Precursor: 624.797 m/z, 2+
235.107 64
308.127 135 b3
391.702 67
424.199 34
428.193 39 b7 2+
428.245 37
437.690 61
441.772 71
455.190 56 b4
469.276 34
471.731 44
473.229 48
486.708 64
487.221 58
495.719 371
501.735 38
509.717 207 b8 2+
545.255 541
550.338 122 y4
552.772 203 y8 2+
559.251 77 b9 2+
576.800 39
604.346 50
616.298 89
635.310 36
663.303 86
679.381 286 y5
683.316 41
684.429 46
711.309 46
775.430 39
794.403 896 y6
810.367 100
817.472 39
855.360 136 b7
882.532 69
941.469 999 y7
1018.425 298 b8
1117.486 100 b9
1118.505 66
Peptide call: SGYFDERYVL - 0.99
Modified residues: none
Molecular formula: C58H81N13O18
Theoretical neutral mass: 1247.5823 Da
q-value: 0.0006
Observed mass: 1247.579 Da
Termini: one end was not made by the enzyme
Order not fixed by the main ion series: S1-G2

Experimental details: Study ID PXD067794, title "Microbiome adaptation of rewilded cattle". The analysed material came from Bos taurus. The sample: material: feces; setting: rewilded free-ranging herd, forest and coastal foraging; extract: microbial cell protein, in-gel tryptic digest. Digestion was done with trypsin. Mass spectrometer used: timsTOF Pro.